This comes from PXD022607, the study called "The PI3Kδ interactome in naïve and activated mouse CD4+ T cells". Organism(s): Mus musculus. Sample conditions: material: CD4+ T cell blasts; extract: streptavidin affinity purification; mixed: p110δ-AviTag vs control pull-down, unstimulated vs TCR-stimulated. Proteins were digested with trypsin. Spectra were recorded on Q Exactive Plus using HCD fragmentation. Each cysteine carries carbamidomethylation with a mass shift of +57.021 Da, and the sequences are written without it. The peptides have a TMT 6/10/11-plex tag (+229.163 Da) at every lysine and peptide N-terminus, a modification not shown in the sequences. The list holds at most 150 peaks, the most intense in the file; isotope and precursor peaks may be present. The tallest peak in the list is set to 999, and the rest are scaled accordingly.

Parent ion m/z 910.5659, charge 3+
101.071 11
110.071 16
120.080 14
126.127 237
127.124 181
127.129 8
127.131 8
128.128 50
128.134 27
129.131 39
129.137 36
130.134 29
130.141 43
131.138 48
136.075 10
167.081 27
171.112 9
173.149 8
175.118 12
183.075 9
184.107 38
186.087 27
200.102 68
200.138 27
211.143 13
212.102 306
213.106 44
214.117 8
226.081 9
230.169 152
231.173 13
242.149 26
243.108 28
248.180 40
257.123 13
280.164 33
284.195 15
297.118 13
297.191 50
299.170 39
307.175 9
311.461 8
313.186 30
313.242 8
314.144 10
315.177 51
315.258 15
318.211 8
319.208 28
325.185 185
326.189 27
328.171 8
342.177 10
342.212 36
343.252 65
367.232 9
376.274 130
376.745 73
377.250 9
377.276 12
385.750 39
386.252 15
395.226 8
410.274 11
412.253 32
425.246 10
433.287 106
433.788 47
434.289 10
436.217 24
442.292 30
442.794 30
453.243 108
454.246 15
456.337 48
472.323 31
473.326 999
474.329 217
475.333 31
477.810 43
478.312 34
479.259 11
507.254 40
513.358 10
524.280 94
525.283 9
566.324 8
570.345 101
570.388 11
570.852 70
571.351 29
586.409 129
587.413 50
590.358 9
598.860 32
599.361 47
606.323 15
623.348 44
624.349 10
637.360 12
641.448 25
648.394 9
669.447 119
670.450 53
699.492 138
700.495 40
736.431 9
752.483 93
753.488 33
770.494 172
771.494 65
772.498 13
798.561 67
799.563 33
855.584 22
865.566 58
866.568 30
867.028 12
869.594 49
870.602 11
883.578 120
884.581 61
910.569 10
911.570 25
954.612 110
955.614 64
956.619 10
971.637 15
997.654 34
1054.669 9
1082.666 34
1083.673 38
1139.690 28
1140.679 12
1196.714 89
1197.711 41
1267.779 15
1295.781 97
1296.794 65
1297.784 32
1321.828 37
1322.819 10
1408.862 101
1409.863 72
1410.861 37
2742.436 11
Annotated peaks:
y1 +K 376.274
y2 +P 473.326
y3 +L 586.409
y4 +L 699.492
y5 +V 798.561
y6 +A 869.594
y7 +Q 997.654
y10 +PNI 1321.828
b1 +L 343.252
b2 +L 456.337
b3 +G 513.358
b5 +GV 669.447
b6 +T 770.494
b7 +I 883.578
b8 +A 954.612
b9 +Q 1082.666
b10 +G 1139.690
b11 +G 1196.714
b12 +V 1295.781
b13 +L 1408.862
b6-H2O 752.483
b7-H2O 865.566
a1 315.258
a5 641.448
a7 855.584
a9 1054.669
a12 1267.779
precursor+++ 910.569
int. LG 171.112
int. PN-CO 184.107
int. QG 186.087
int. AQ 200.102
int. LP 211.143
int. PN 212.102
int. GGV 214.117
int. IQ 242.149
int. QGG 243.108
int. AQG 257.123
int. AVL 284.195
int. QAV 299.170
int. IAQ 313.186
int. AQGG 314.144
int. LPN 325.185
int. QGGV 342.177
int. GVLP 367.232
int. IQAV 412.253
int. PNIQ 453.243
int. PNIQA 524.280
int. PNIQAV 623.348
immonium Q 101.071
tag ion 230.169
tag reporter 126.127
tag reporter 127.124
tag reporter 127.129
tag reporter 127.131
tag reporter 128.128
tag reporter 128.134
tag reporter 129.131
tag reporter 129.137
tag reporter 130.134
tag reporter 130.141
tag reporter 131.138
int. PN iso1 213.106
tag ion iso1 231.173
int. LPN iso1 326.189
y1 iso1 377.276
int. PNIQ iso1 454.246
y2 iso1 474.329
y2 iso2 475.333
int. PNIQA iso1 525.283
y3 iso1 587.413
int. PNIQAV iso1 624.349
b5 iso1 670.450
y4 iso1 700.495
b6-H2O iso1 753.488
b6 iso1 771.494
b6 iso2 772.498
y5 iso1 799.563
b7-H2O iso1 866.568
y6 iso1 870.602
b7 iso1 884.581
b8 iso1 955.614
b8 iso2 956.619
b9 iso1 1083.673
b11 iso1 1197.711
b12 iso1 1296.794
b13 iso1 1409.863
b13 iso2 1410.861
Best hit: LLGGVTIAQGGVLPNIQAVLLPK
ID confidence: very high, 99%
Modifications: only the fixed ones
Precursor mass error: -8.3 ppm